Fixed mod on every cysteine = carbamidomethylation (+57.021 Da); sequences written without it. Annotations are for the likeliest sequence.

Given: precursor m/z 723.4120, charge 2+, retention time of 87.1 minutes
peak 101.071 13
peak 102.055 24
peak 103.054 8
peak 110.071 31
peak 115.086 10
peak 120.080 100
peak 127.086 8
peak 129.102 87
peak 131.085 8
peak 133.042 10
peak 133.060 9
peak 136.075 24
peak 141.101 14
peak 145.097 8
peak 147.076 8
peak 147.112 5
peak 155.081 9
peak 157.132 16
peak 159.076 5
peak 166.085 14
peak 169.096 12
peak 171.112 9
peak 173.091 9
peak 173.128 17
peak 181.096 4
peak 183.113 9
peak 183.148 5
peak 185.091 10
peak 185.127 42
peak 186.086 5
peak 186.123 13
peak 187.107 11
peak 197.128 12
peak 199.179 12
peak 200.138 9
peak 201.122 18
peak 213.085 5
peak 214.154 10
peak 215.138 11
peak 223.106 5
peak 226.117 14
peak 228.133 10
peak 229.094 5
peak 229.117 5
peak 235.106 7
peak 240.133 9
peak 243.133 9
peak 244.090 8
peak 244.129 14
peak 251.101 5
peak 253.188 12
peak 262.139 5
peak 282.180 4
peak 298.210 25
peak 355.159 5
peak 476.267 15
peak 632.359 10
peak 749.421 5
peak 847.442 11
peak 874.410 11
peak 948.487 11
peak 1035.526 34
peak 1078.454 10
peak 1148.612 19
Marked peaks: 147.112 -> y1 +K | 262.139 -> y2 +D | 476.267 -> y4 +LT | 632.359 -> y6 +GV | 847.442 -> y8 +SQ | 948.487 -> y9 +T | 1035.526 -> y10 +S | 1148.612 -> y11 +I | 185.127 -> b2 +IA | 298.210 -> b3 +I | 129.102 -> y1-H2O | 244.129 -> y2-H2O | 157.132 -> a2 | 101.071 -> imm. Q
Call: IAIISTSQGVLTDK
Confidence in the match: 0.99
Mods: none | Monoisotopic mass: 1444.8137 Da | Precursor mass error: -2.9 ppm | Matched intensity: 34% | Cleavages seen: 9 of 13 | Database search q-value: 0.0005 | Source protein: Small ribosomal subunit protein uS8 (rpsH, P12879) | Location: 103-116 | Neutral mass: 1444.809 Da | Cleavage: one end was not made by the enzyme | Order taken from the database: I1-A2, S7-Q8, G9-V10, L11-T12

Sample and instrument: This one is from Bacillus subtilis subsp. subtilis str. 168. Experimental condition: strain: 168 trp+; material: cells (intracellular proteins); extract: Lys-C digest; method: Q Exactive, HCD. Fragmented using HCD.